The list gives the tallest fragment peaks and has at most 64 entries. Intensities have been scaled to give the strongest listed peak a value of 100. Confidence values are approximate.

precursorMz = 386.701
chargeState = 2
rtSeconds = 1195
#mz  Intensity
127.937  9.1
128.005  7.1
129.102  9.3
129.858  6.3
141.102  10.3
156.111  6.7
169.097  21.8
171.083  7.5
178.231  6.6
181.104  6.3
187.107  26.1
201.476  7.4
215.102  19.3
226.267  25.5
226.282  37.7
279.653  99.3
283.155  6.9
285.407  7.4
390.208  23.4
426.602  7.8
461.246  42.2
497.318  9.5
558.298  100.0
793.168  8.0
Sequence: VDPASQR 0.95
PTMs: none
Formula: C31H53N11O12
Matched intensity: 67%
Backbone bonds with an ion: 3 of 6
From protein: Aconitate hydratase, mitochondrial (CHLRE_01g042750v5, A0A2K3E7I5)
Species: Chlamydomonas reinhardtii
Measured neutral mass: 771.387 Da
Interpreted peaks: 141.102 = internal PA-CO, 169.097 = internal PA, 187.107 = a2, 215.102 = b2, 279.653 = y5^2+, 390.208 = y3, 461.246 = y4, 558.298 = y5

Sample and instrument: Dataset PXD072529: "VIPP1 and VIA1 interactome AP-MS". Species listed for the study: Synechocystis sp. PCC 6803 and Chlamydomonas reinhardtii. Digitonin lysis, anti-VIPP1 (Protein A Dynabeads) or anti-FLAG M2 immunoprecipitation, SDS-PAGE, in-gel reduction, alkylation and trypsin digestion; nano-LC C18 with Orbitrap Exploris 480 FAIMS DDA or Orbitrap Astral DIA. Experimental condition: extract: co-immunoprecipitation eluate, in-gel trypsin digest. The proteins had been digested by trypsin. MS2 fragmentation method: HCD.